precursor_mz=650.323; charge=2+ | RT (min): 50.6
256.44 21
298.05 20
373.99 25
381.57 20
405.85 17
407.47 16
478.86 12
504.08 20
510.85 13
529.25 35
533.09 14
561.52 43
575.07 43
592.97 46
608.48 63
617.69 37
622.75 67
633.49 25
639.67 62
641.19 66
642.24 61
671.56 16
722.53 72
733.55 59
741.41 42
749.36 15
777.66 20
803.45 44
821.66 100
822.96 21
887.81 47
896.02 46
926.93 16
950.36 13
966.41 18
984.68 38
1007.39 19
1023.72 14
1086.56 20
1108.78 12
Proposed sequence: DSLYVNGFTQR - 0.99
Modified residues: none
Chemical formula: C57H86N16O19
Monoisotopic mass: 1298.6255 Da
Intensity explained: 29%
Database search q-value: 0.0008
Source protein: Mucin-16 (MUC16, Q8WXI7)
Neutral mass: 1298.631 Da
Labelled peaks:
| m/z | ion |
|---|---|
| 608.48 | y5 |
| 722.53 | y6 |
| 821.66 | y7 |
| 984.68 | y8 |
| 592.97 | y10²⁺ |
| 749.36 | b7 |
| 641.19 | prec-H2O²⁺ |

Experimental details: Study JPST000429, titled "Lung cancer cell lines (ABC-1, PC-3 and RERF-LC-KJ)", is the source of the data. The sample was taken from Homo sapiens. Sample conditions: strain: ABC-1; material: cells; health: lung adenocarcinoma. Proteolytic enzyme: trypsin. The peptide ions were fragmented by CID; the mass spectrometer was LTQ Orbitrap. Fragments were measured at unit resolution, so match them within 0.5 m/z.